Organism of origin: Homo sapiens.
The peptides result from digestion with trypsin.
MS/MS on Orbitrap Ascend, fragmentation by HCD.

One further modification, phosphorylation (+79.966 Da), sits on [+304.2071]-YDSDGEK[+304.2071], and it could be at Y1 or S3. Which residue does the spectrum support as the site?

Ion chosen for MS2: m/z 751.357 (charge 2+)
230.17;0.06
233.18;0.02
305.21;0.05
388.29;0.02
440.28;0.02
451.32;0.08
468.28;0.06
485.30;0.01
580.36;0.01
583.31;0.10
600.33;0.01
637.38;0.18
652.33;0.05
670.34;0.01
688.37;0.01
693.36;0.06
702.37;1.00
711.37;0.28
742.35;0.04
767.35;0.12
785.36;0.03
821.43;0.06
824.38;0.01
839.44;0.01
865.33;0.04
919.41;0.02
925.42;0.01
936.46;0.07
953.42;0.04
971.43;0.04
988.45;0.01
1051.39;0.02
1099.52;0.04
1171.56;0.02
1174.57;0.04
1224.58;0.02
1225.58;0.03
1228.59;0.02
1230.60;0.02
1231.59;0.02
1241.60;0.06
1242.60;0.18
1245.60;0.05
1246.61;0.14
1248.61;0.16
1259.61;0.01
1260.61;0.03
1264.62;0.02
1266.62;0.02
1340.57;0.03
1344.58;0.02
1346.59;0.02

b1 at 468.28, b2 at 583.31 and y5 at 919.41 can be explained by S3 but not by Y1. The peptide is [+304.2071]-YDS[+79.9663]DGEK[+304.2071], with the modification on S3.

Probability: 99%
Assigned peaks:
m/z 305.21: intact tag
m/z 440.28: a1
m/z 451.32: y1
m/z 468.28: b1
m/z 580.36: y2
m/z 583.31: b2
m/z 637.38: y3
m/z 652.33: b3-H3PO4
m/z 702.37: precursor-H3PO4++
m/z 742.35: precursor-H2O++
m/z 767.35: b4-H3PO4
m/z 821.43: y5-H3PO4
m/z 824.38: b5-H3PO4
m/z 865.33: b4
m/z 919.41: y5
m/z 936.46: y6-H3PO4
m/z 953.42: b6-H3PO4
m/z 1051.39: b6